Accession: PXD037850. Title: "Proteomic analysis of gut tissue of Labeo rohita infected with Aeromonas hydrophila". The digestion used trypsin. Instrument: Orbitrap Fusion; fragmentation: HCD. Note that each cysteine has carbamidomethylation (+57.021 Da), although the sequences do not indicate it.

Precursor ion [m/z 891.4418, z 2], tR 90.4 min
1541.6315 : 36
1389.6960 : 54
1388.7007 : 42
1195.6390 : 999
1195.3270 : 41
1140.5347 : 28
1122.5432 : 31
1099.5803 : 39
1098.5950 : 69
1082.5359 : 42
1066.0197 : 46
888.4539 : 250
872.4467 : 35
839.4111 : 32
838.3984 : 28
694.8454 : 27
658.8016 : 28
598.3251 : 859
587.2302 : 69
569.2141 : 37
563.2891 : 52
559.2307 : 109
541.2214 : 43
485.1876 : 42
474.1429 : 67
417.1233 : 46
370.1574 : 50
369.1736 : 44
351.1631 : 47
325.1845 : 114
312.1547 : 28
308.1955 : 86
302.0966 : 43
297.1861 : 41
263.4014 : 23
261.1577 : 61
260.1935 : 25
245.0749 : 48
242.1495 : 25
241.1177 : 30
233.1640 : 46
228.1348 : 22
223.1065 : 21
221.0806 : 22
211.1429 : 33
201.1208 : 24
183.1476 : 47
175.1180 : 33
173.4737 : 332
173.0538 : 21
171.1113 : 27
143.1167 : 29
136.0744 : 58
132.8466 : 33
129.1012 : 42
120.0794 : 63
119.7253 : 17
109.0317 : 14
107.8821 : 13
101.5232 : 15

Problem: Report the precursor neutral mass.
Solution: 1780.869 Da, calculated as (m/z − 1.00728) × 2.

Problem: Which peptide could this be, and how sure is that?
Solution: GDEDGIPPIPIDMSGIR
Reliability: 0.99

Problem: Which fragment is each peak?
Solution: internal-GI-CO (143.1167) | internal-GI (171.1113) | b2 (173.0538) | y1 (175.1180) | internal-IP-CO (183.1476) | internal-IP (211.1429) | internal-DE (245.0749) | b3 (302.0966) | internal-IPP (308.1955) | b4 (417.1233) | b5 (474.1429) | a6 (559.2307) | y5 (563.2891) | b6-H2O (569.2141) | b6 (587.2302) | y11++ (598.3251) | y8 (888.4539) | y10 (1098.5950) | y11 (1195.6390)